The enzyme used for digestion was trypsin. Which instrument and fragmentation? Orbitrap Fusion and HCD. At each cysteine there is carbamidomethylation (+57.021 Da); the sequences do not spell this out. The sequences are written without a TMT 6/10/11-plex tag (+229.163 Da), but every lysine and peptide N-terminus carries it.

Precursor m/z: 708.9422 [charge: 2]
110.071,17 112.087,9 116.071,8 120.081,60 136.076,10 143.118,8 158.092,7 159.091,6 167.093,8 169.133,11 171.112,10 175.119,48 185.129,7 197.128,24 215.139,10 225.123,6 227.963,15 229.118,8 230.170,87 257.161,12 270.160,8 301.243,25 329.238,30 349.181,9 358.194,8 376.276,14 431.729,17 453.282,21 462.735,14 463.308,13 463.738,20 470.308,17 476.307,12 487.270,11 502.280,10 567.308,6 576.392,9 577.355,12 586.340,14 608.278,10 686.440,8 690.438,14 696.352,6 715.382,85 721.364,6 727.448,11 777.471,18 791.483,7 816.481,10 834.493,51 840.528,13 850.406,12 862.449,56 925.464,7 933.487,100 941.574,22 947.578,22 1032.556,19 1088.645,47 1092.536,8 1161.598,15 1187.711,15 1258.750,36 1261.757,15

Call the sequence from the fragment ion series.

Precursor at m/z 708.9422 and 2+, hence neutral mass 1415.870 Da.

y ladder from the C-terminus, baseline water + proton = 19.018:
y1 175.119: +156.101 = R
y? 470.308: +295.189 = unidentified residues
y? 727.448: +257.140 = a gap that may be R + T (this step gives no order)
y? 840.528: +113.080 = L/I
y? 941.574: +101.046 = T
y? 1088.645: +147.071 = F
Remainder from the last y ion to MH+: 328.23 = V with the terminal +229.16

b-ion series, N-terminus onward, starting at 1.007 (a proton):
b1 329.238: +328.231 = V with the terminal +229.16
b2 476.307: +147.069 = F
b3 577.355: +101.048 = T
b4 690.438: +113.083 = L/I
b5 777.471: +87.033 = S
b6 834.493: +57.022 = G
b7 947.578: +113.085 = L/I

So far the sequence reads VFTLSGL(295.189 Da)R, with masses in place of the unread parts. I and L are not distinguished.

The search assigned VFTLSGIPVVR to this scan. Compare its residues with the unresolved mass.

The gap of 295.189 is PVV, calculated 295.190.
Total: 1415.870 Da calculated, 1415.870 Da from the precursor.

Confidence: near certain
Peak identities: 175.119 is y1; 470.308 is y4; 727.448 is y7; 840.528 is y8; 941.574 is y9; 1088.645 is y10; 329.238 is b1; 476.307 is b2; 577.355 is b3; 690.438 is b4; 777.471 is b5; 834.493 is b6; 947.578 is b7; 158.092 is y1-17; 257.161 is y2-17; 453.282 is y4-17; 816.481 is b6-18; 301.243 is a1; 112.087 is imm. R-17; 120.081 is imm. F; 230.170 is cleaved tag